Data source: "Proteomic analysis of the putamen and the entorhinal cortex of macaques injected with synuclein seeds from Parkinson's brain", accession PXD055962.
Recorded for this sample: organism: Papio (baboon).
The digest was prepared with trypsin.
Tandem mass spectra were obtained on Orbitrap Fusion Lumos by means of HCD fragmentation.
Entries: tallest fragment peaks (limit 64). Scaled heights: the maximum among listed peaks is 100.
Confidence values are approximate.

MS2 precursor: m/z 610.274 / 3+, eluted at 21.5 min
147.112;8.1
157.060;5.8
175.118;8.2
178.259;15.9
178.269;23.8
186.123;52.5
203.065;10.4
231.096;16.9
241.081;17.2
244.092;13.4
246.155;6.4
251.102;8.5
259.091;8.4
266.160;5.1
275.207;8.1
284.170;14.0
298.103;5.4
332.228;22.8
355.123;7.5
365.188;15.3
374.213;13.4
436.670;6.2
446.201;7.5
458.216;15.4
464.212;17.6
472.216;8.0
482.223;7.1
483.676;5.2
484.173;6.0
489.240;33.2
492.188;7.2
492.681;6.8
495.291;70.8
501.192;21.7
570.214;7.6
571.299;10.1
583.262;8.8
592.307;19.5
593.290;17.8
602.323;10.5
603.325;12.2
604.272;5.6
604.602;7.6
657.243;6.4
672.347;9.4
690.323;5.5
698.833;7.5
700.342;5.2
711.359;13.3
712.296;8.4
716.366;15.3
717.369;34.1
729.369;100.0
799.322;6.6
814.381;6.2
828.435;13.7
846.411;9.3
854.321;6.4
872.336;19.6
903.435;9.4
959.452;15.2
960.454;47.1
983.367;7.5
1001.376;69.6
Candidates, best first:
1) SDTEHSTNEVGTLC(pam)HK: 0.90
Theoretical neutral mass: 1827.8057 Da
Intensity explained: 40%
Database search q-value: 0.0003
From protein: Oxidation resistance protein 1 (OXR1, A0A096NYI7)
Measured neutral mass: 1827.800 Da
Residues the ladder does not order: S1-D2, T3-E4, T7-N8
Annotated peaks:
147.112  y1
284.170  y2
458.216  y3
571.299  y4
672.347  y5
729.369  y6
365.188  y6++
828.435  y7
698.833  y12++
203.065  b2
570.214  b5
657.243  b6
872.336  b8
436.670  b8++
1001.376  b9
501.192  b9++
266.160  y2-H2O
711.359  y6-H2O
690.323  y12-NH3++
854.321  b8-H2O
983.367  b9-H2O
492.188  b9-H2O++
492.681  b9-NH3++
604.272  prec-H2O+++
604.602  prec-NH3+++
446.201  int GTLC(pam)